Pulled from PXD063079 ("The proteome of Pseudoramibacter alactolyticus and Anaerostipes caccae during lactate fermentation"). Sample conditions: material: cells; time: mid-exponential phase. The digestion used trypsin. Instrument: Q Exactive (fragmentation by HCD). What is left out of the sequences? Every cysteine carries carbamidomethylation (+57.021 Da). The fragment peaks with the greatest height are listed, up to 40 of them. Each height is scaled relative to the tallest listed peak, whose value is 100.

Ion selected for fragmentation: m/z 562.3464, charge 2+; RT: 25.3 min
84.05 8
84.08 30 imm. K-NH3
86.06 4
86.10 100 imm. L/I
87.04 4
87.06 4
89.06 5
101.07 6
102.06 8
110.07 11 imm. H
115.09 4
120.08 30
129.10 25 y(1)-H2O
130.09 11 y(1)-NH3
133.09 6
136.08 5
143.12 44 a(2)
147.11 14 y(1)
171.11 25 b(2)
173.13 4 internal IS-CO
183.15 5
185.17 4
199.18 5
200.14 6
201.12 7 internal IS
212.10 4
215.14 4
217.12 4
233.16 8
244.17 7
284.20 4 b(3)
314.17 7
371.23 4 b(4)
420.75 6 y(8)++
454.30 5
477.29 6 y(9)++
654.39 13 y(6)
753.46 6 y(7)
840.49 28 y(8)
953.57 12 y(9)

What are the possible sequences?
{"AVISVGHSILK": 0.99}

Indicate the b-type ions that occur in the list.
b2, b3 and b4.

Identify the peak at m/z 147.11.
m/z 147.11, ion y(1), the last residue (K), charge 1+.